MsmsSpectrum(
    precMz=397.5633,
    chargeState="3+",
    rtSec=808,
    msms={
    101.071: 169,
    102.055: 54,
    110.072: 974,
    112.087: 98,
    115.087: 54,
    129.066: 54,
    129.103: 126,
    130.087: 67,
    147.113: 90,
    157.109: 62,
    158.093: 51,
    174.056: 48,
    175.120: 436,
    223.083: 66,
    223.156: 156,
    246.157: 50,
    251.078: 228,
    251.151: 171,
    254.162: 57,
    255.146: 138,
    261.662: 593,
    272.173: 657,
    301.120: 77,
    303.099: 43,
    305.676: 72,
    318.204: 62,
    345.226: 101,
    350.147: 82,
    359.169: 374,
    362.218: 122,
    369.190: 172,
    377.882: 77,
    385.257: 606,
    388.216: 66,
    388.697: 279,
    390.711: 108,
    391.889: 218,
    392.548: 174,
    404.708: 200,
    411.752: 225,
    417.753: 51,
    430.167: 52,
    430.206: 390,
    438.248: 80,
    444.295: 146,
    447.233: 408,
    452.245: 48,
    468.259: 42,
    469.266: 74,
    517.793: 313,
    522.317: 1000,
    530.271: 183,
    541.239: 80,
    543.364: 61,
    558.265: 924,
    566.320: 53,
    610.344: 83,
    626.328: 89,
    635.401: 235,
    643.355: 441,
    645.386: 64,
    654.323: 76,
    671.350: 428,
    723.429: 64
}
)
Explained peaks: y1 (175.120), y4 (610.344), y4++ (305.676), y5 (723.429), y5++ (362.218), y6++ (411.752), y7++ (469.266), y8++ (517.793), b2 (254.162), b3 (369.190), b4 (468.259), b6++ (388.216), b7++ (452.245), y1-H2O (157.109), y1-NH3 (158.093), precursor-NH3+++ (391.889), immonium Q (101.071), immonium H (110.072), immonium R-NH3 (112.087)
Best candidate: RPDVLH[+57.0215]QLR
ID confidence: 90%
Elemental formula: C51H87N19O14
Theoretical neutral mass: 1189.6680 Da
Precursor mass error: +0.1 ppm
Share of listed intensity explained: 26%
Taxon: Mus musculus

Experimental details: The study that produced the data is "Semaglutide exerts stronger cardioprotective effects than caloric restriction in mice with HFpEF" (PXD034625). organism=Mus musculus. Recorded for this sample: material: blood plasma. Enzyme used for proteolysis: trypsin. MS/MS fragmentation: HCD.